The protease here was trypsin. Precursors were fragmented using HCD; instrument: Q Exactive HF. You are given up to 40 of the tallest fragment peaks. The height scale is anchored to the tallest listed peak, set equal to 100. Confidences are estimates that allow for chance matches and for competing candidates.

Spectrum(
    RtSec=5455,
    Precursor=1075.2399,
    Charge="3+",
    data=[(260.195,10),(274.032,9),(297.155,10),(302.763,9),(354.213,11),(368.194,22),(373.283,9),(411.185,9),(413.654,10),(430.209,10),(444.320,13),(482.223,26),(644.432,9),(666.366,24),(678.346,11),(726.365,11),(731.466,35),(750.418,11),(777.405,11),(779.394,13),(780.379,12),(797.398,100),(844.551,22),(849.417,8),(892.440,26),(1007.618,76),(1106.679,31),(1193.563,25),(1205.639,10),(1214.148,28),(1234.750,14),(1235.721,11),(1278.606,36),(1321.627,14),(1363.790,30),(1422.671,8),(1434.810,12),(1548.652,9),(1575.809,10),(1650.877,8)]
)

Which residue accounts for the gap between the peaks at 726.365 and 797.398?
Gap 71.033: alanine (A), residue mass 71.037.

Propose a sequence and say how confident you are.
LGGAMPQAAPPTDAPVVDTAEQVYISSLALLK
Probability correct: 99%
Competing matches: none found

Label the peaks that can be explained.
y(2) 260.195, internal-PQA 297.155, internal-PQAA 368.194, y(3) 373.283, internal-PPTD 411.185, b(5) 430.209, y(4) 444.320, internal-PPTDA 482.223, y(6) 644.432, b(8) 726.365, y(7) 731.466, b(9)-18 779.394, b(9)-17 780.379, b(9) 797.398, y(8) 844.551, y(9) 1007.618, y(10) 1106.679, y(23)-17^2 1205.639, y(23)^2 1214.148, y(11) 1234.750, b(14) 1278.606, y(12) 1363.790, y(13) 1434.810, y(15) 1650.877

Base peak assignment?
The peak at m/z 797.398 is b(9): the first 9 residues (LGGAMPQAA), charge 1+.